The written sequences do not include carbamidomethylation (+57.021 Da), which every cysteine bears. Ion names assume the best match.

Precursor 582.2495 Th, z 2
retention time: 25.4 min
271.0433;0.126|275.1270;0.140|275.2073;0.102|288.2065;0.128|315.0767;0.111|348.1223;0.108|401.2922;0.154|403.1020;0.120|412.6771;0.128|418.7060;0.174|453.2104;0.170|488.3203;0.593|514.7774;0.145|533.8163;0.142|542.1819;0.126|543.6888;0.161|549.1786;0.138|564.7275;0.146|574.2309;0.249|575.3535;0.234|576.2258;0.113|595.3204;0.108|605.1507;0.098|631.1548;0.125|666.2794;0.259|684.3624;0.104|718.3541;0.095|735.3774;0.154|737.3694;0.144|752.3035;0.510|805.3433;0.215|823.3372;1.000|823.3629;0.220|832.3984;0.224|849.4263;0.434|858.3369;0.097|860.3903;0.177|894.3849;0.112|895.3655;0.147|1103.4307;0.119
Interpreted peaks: [(288.2065, "y2"), (401.2922, "y3"), (488.3203, "y4"), (575.3535, "y5"), (735.3774, "y6"), (849.4263, "y7"), (315.0767, "b2"), (718.3541, "y6-NH3"), (832.3984, "y7-NH3")]
Candidates, best first:
- AY(ph)NCSSLLR	99%
Mods: phosphorylation on Y2; Molecular formula: C45H75N14O18PS; Calculated monoisotopic mass: 1162.4842 Da; Explained intensity: 27%; Bond coverage: 6 of 8; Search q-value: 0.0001; Source protein: Zinc finger protein 765 (ZNF765, Q7L2R6); Protein positions: 223-231; Species: Homo sapiens; Observed mass: 1162.484 Da; Order not shown by the fragments: A1-Y2, L8-R9

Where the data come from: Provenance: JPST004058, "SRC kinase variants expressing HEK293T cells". Organism(s): Homo sapiens. Proteins were cut into peptides with trypsin.